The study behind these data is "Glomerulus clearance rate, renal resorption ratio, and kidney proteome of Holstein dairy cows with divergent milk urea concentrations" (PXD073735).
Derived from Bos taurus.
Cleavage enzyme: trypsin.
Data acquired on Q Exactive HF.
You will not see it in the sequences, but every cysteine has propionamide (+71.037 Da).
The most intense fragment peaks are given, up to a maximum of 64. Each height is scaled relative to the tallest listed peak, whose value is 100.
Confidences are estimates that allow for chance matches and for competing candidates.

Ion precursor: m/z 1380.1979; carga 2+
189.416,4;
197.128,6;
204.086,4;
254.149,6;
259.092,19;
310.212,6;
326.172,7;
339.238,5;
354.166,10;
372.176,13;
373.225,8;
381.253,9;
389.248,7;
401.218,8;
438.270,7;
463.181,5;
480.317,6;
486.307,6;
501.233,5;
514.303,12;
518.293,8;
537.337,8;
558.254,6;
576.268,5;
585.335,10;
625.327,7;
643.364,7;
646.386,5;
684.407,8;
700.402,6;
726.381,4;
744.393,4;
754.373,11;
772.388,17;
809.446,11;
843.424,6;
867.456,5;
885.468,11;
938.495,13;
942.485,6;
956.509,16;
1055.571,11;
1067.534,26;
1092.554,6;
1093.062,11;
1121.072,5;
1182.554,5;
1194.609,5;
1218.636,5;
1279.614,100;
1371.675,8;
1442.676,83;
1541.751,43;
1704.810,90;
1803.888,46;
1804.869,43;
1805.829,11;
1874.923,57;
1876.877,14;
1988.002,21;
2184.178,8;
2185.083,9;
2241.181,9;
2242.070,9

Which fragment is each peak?
m/z 389.248: y3
m/z 518.293: y4
m/z 646.386: y5
m/z 809.446: y6
m/z 938.495: y7
m/z 1067.534: y8
m/z 1182.554: y9
m/z 1279.614: y10
m/z 1442.676: y11
m/z 1541.751: y12
m/z 1704.810: y13
m/z 1803.888: y14
m/z 1874.923: y15
m/z 1988.002: y16
m/z 1092.554: y18^2+
m/z 1121.072: y19^2+
m/z 1194.609: y20^2+
m/z 259.092: b2
m/z 372.176: b3
m/z 576.268: b5
m/z 772.388: b7
m/z 885.468: b8
m/z 956.509: b9
m/z 1055.571: b10
m/z 1218.636: b11
m/z 2242.070: b19
m/z 354.166: b3-H2O
m/z 501.233: b4-H2O
m/z 558.254: b5-H2O
m/z 754.373: b7-H2O
m/z 867.456: b8-H2O
m/z 744.393: a7
m/z 1371.675: prec-NH3^2+
m/z 197.128: PV internal
m/z 254.149: GPV internal
m/z 310.212: PVL internal
m/z 401.218: FGPV internal
m/z 480.317: PVLAV internal
m/z 1093.062: y18^2+ isotope

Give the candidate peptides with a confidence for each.
  EEIFGPVLAVYVYPDEEYKETLR (confidence 99%)

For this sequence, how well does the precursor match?
Theory gives m/z 1380.1944; the error is then +2.6 ppm.